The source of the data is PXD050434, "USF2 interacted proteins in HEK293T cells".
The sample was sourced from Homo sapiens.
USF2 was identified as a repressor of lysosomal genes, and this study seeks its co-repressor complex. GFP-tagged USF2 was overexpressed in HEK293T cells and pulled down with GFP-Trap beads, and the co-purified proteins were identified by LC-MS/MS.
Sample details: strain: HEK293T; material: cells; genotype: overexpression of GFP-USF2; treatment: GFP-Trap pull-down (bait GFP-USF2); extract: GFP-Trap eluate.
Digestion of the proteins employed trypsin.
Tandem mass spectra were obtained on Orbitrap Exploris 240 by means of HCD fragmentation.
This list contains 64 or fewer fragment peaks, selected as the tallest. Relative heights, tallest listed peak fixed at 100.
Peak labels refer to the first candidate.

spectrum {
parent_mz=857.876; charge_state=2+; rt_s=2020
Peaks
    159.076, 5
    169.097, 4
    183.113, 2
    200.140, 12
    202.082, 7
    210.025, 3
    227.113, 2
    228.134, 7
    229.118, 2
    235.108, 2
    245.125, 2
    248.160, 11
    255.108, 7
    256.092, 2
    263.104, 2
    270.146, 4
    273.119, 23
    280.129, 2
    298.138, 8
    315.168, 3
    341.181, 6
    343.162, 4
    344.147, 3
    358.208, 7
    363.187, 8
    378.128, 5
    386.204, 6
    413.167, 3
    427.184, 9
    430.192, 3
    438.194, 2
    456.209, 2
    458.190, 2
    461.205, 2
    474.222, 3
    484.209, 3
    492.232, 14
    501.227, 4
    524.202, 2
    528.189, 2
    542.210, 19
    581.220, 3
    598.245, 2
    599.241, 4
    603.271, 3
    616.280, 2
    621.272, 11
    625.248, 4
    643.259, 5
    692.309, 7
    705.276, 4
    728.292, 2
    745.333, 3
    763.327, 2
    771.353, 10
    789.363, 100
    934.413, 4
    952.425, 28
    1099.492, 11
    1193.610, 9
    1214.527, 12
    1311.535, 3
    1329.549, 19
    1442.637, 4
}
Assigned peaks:
248.16 → y2 +TK
363.19 → y3 +D
492.23 → y4 +E
621.27 → y5 +E
692.31 → y6 +A
789.36 → y7 +P
952.43 → y8 +Y
1099.49 → y9 +F
1214.53 → y10 +D
1329.55 → y11 +D
1442.64 → y12 +L
159.08 → b2 +AS
273.12 → b3 +N
386.20 → b4 +L
501.23 → b5 +D
763.33 → b7 +DF
474.22 → y4-H2O
771.35 → y7-H2O
934.41 → y8-H2O
1311.54 → y11-H2O
255.11 → b3-H2O
256.09 → b3-NH3
484.21 → b5-NH3
598.25 → b6-H2O
245.13 → a3
358.21 → a4
169.10 → internal-PA
200.14 → internal-NL-CO
202.08 → internal-SN
228.13 → internal-NL
229.12 → internal-LD
235.11 → internal-DF-CO
263.10 → internal-DF
280.13 → internal-PAE-H2O
298.14 → internal-PAE
315.17 → internal-SNL
343.16 → internal-NLD
344.15 → internal-LDD
378.13 → internal-DDF
427.18 → internal-PAEE
430.19 → internal-SNLD
458.19 → internal-NLDD
461.21 → internal-YPAE
542.21 → internal-PAEED
643.26 → internal-PAEEDT
Proposed peptides:
1. ASNLDDFYPAEEDTK	99%
Chemical formula: C74H107N17O30
Calculated monoisotopic mass: 1713.7370 Da
Intensity explained: 87%
Bond coverage: 12 of 14
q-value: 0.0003
Source protein: Pericentriolar material 1 protein (PCM1, Q15154)
Position in protein: 693-707
Organism: Homo sapiens
Specificity: one end was not made by the enzyme